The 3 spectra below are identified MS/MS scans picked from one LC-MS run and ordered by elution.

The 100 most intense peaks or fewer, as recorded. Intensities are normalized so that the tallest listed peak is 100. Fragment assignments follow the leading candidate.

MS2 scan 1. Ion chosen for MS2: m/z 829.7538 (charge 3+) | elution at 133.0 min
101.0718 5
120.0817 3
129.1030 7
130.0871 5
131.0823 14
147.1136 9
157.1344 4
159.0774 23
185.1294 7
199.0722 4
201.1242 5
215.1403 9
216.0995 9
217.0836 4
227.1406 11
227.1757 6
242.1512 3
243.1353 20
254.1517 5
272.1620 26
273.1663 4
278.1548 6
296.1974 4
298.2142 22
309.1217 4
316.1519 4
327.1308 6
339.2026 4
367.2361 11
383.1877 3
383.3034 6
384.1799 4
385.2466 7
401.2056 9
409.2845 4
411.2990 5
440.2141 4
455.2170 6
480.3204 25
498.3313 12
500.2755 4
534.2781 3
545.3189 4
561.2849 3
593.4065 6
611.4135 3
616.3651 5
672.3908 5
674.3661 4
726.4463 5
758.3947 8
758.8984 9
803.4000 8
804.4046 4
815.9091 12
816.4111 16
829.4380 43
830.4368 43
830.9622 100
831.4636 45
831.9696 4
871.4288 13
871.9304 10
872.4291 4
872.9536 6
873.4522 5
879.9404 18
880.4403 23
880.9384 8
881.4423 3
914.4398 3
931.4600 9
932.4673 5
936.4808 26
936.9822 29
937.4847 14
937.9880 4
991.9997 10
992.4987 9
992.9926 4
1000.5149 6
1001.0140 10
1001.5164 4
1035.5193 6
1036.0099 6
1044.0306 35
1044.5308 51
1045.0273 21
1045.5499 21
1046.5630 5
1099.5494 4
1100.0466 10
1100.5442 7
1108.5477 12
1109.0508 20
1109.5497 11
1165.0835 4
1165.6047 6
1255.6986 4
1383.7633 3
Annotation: 1044.5308 = y17 2+ isotope, 1044.0306 = y17 2+, 936.9822 = y15 2+ isotope, 936.4808 = y15 2+, 272.1620 = b3, 159.0774 = b2, 880.4403 = y14 2+ isotope, 1045.0273 = y17 2+ 2nd isotope, 243.1353 = LE internal, 1109.0508 = y18 2+ isotope, 879.9404 = y14 2+, 816.4111 = y13 2+ isotope, 131.0823 = a2, 937.4847 = y15 2+ 2nd isotope, 871.4288 = y14-NH3 2+, 815.9091 = y13 2+, 1108.5477 = y18 2+, 1109.5497 = y18 2+ 2nd isotope, 871.9304 = y14-NH3 2+ isotope, 1001.0140 = y16 2+ isotope, 991.9997 = y16-NH3 2+, 1100.0466 = y18-H2O 2+ isotope, 758.8984 = y12 2+ isotope, 931.4600 = y7, 216.0995 = SQ internal, 215.1403 = LE-CO internal, 147.1136 = y1, 992.4987 = y16-NH3 2+ isotope, 401.2056 = b4, 758.3947 = y12 2+, 880.9384 = y14 2+ 2nd isotope, 803.4000 = y6, 185.1294 = AL internal, 1100.5442 = y18-H2O 2+ 2nd isotope, 129.1030 = y1-H2O, 1035.5193 = y17-NH3 2+, 1000.5149 = y16 2+, 227.1757 = LL internal, 130.0871 = y1-NH3, 254.1517 = b3-H2O, 101.0718 = Imm-Q, 932.4673 = y7 isotope, 992.9926 = y16-NH3 2+ 2nd isotope, 937.9880 = y15 2+ 3rd isotope, 674.3661 = y5, 1099.5494 = y18-H2O 2+, 199.0722 = ES-H2O internal, 273.1663 = b3 isotope, 157.1344 = AL-CO internal, 872.4291 = y14-NH3 2+ 2nd isotope, 804.4046 = y6 isotope, 1165.0835 = y19 2+, 217.0836 = ES internal, 545.3189 = y4, 1001.5164 = y16 2+ 2nd isotope, 881.4423 = y14 2+ 3rd isotope, 914.4398 = y7-NH3, 242.1512 = QL internal
Top hit: SALESQLQDTQELLQEENRQK - very high
Calculated mass: 2486.2249 Da; Protein match: Myosin-9 (MYH9, P35579); Position in protein: 1304-1324; Observed mass: 2486.240 Da

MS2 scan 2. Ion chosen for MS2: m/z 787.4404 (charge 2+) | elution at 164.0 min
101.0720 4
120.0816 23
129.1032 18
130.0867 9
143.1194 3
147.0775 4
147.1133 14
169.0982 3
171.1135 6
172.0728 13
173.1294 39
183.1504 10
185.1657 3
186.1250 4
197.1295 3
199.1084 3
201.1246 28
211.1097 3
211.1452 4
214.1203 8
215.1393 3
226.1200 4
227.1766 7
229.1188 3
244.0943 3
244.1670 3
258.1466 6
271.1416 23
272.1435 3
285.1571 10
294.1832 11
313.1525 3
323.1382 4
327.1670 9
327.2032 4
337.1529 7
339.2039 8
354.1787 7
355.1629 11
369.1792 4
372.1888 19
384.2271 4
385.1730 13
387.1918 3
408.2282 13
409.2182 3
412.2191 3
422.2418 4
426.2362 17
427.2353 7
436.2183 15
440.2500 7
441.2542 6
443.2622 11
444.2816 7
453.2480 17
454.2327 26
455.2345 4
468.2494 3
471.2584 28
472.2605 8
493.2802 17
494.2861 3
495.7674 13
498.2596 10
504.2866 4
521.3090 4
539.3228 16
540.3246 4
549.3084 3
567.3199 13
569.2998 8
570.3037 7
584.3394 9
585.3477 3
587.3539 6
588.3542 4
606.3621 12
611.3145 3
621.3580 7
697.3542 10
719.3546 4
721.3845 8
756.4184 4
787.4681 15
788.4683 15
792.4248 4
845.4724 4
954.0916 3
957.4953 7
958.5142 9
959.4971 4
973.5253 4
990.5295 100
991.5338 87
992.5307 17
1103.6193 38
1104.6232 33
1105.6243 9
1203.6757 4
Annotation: 990.5295 = y9, 991.5338 = y9 isotope, 173.1294 = a2, 1103.6193 = y10, 1104.6232 = y10 isotope, 201.1246 = b2, 471.2584 = b5, 454.2327 = b5-NH3, 271.1416 = GNV internal, 120.0816 = Imm-F, 372.1888 = b4, 129.1032 = y1-H2O, 992.5307 = y9 2nd isotope, 493.2802 = y4, 453.2480 = b5-H2O, 147.1133 = y1, 172.0728 = GN internal, 567.3199 = b6-NH3, 385.1730 = PTAD internal, 495.7674 = y9 2+, 606.3621 = y5, 443.2622 = a5, 294.1832 = y2, 355.1629 = b4-NH3, 183.1504 = LP-CO internal, 498.2596 = PTADI internal, 285.1571 = LGN internal, 1105.6243 = y10 2nd isotope, 130.0867 = y1-NH3, 584.3394 = b6, 472.2605 = b5 isotope, 721.3845 = y6, 214.1203 = NV internal, 354.1787 = b4-H2O, 258.1466 = b3, 171.1135 = LG internal, 384.2271 = LGNV internal, 455.2345 = b5-NH3 isotope, 327.2032 = NVL internal, 186.1250 = NV-CO internal, 101.0720 = Imm-Q, 422.2418 = y3, 792.4248 = y7, 211.1452 = LP internal, 229.1188 = DI internal, 494.2861 = y4 isotope, 199.1084 = PT internal, 143.1194 = LG-CO internal, 272.1435 = GNV internal isotope, 585.3477 = b6 isotope
Top hit: SLGNVLPTADIAQFK - very high
Calculated mass: 1572.8512 Da; Protein match: ADP-ribosylation factor GTPase-activating protein 2 (ARFGAP2, Q8N6H7); Position in protein: 479-493; Observed mass: 1572.866 Da

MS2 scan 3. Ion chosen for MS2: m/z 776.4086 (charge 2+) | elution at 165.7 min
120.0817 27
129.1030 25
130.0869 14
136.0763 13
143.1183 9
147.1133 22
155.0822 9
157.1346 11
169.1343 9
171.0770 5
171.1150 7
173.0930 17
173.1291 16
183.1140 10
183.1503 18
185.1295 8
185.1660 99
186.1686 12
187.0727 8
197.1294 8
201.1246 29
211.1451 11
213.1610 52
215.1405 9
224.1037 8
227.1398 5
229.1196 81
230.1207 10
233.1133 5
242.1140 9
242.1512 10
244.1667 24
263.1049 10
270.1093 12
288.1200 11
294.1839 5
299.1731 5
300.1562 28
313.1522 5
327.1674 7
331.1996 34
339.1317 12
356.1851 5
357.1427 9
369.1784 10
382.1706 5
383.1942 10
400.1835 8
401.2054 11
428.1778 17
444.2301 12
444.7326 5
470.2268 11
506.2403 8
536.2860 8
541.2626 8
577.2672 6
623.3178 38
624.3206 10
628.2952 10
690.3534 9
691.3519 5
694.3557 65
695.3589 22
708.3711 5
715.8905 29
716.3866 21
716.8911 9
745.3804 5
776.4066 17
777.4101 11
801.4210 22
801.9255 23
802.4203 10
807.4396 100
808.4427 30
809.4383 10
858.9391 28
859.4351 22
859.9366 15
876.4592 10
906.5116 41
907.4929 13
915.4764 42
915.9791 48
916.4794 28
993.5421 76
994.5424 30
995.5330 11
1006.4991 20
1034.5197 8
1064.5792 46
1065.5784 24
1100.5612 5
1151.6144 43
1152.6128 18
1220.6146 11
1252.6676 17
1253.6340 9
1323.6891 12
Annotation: 807.4396 = y7, 185.1660 = VL-CO internal, 229.1196 = b2, 993.5421 = y9, 694.3557 = y6, 213.1610 = VL internal, 1064.5792 = y10, 1151.6144 = y11, 906.5116 = y8, 623.3178 = y5, 994.5424 = y9 isotope, 808.4427 = y7 isotope, 201.1246 = a2, 300.1562 = b3, 120.0817 = Imm-F, 1065.5784 = y10 isotope, 695.3589 = y6 isotope, 1152.6128 = y11 isotope, 1252.6676 = y12, 173.0930 = AT internal, 776.4066 = prec 2+, 270.1093 = DAT-H2O internal, 1323.6891 = y13, 186.1686 = VL-CO internal isotope, 157.1346 = LA-CO internal, 401.2054 = b4, 470.2268 = b5-H2O, 288.1200 = DAT internal, 383.1942 = b4-H2O, 624.3206 = y5 isotope, 263.1049 = FD internal, 230.1207 = b2 isotope, 628.2952 = b7-H2O, 155.0822 = AT-H2O internal, 536.2860 = y4, 187.0727 = DA internal, 541.2626 = b6-H2O, 506.2403 = SRFD internal, 185.1295 = LA internal, 233.1133 = y2, 745.3804 = b8
Top hit: IDATSASVLASRFDV - very high
Calculated mass: 1550.7940 Da; Protein match: Protein disulfide-isomerase A4 (PDIA4, P13667); Position in protein: 120-134; Observed mass: 1550.803 Da

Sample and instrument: Biological source: Homo sapiens. Sample details: method: Q Exactive, LC-MS/MS. Fragmentation: HCD.